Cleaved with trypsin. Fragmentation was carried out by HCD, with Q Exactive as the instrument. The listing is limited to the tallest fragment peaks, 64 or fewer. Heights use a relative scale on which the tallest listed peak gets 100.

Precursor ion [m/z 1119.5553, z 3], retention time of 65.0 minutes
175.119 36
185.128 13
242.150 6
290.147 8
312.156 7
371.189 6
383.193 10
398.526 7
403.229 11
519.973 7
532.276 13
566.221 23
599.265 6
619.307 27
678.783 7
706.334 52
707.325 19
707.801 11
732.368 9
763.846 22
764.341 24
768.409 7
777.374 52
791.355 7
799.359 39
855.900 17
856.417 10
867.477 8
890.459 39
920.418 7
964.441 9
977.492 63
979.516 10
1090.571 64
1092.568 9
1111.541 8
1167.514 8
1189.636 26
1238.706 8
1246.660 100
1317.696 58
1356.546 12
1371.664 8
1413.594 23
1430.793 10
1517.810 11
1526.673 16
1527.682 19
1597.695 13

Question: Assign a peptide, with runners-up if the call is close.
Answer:
- YSSNNPESSTFAAGIALESLAGVISLASSEIDR [99%]

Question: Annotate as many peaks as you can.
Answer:
175.119: y1
185.128: int(IA)
242.150: int(AGI)
290.147: y2
403.229: y3
532.276: y4
566.221: b5
619.307: y5
706.334: y6
777.374: y7
890.459: y8
977.492: y9
1090.571: y10
1189.636: y11
1246.660: y12
1317.696: y13
1356.546: b13
1413.594: b14
1430.793: y14
1517.810: y15
1526.673: b15
1527.682: b15+i
1597.695: b16

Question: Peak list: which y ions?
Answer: y1, y2, y3, y4, y5, y6, y7, y8, y9, y10, y11, y12, y13, y14 and y15.

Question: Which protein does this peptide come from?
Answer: Dolichyl-diphosphooligosaccharide--protein glycosyltransferase subunit 2 (LOC104236922, A0A1U7XQS2, Nicotiana sylvestris), residues 172 to 204 (shared; other genes: 2).

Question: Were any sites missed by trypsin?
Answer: Zero.